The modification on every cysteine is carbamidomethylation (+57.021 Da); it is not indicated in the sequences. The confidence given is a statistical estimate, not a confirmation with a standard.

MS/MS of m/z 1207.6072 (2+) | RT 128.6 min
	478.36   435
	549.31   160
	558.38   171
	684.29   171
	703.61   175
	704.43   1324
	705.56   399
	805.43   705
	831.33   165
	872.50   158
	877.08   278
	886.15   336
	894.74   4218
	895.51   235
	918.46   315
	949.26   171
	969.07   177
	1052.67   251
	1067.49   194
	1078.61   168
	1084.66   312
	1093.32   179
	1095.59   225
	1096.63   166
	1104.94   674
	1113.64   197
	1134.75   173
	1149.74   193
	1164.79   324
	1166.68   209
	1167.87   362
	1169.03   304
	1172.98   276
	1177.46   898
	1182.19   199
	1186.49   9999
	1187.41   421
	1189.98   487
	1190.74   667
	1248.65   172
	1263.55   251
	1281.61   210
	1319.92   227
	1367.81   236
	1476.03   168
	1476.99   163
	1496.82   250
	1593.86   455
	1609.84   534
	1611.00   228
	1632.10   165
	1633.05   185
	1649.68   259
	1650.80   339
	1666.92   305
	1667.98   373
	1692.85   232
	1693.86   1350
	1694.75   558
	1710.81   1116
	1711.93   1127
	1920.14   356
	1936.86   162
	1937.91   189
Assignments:
y4: 478.36
y6 +PE: 704.43
y7 +T: 805.43
y8 +L: 918.46
y17^2: 894.74
b6: 684.29
b10: 1095.59
b11 +A: 1166.68
b13 +NS: 1367.81
b14 +E: 1496.82
b15 +L: 1609.84
b16 +T: 1710.81
b12-NH3: 1263.55
b16-H2O: 1692.85
b16-NH3: 1693.86
y6 M+1: 705.56
b10 M+1: 1096.63
b15 M+1: 1611.00
b16-NH3 M+1: 1694.75
b16 M+1: 1711.93
Peptide candidates:
- [Carbamyl]-YFGTDGVRGVANSELTPELAFK - 0.80
Neutral mass: 2413.200 Da

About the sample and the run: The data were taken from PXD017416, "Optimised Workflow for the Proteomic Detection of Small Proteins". The sample was sourced from Bacillus subtilis subsp. subtilis str. 168. Recorded for this sample: strain: 168 trp+; material: cells; extract: Lys-C digest; method: LTQ Orbitrap Elite, CID. Fragmentation was carried out by CID. Fragment masses are of low resolution, good to about 0.5 m/z.